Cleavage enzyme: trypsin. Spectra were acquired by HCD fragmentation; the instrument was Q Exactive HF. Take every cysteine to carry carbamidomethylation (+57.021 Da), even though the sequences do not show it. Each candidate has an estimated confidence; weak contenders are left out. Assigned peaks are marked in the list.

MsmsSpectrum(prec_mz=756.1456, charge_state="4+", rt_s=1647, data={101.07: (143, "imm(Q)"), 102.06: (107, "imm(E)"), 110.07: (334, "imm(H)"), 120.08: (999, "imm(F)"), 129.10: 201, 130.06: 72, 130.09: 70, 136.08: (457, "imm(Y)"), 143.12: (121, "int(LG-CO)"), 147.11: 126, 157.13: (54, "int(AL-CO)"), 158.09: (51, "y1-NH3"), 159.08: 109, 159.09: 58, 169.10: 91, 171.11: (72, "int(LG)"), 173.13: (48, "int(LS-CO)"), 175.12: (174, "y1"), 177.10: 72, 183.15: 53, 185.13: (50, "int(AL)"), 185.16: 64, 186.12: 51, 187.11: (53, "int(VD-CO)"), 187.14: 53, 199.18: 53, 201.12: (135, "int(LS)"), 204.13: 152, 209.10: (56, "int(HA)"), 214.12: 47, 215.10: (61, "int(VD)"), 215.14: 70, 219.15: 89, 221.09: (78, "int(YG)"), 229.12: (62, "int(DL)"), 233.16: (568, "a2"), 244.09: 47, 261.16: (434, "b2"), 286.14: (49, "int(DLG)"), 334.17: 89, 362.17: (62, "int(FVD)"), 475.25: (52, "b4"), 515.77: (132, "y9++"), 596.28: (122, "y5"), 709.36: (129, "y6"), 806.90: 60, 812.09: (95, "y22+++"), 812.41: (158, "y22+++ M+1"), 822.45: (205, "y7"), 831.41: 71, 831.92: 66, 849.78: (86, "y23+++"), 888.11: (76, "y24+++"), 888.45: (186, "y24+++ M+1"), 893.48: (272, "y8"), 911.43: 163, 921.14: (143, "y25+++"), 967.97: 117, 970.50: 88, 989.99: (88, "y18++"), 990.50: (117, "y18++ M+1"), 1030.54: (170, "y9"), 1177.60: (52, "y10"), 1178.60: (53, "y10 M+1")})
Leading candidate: LFVDLGELRPGAQAVDYFHALLSYGNR
Match confidence: 90%
Other contenders: -
PTMs: none
Elemental formula: C139H209N37O39
Calculated mass: 3020.5508 Da
Precursor error: +0.8 ppm
Backbone bonds with an ion: 12 of 26
Measured neutral mass: 3020.553 Da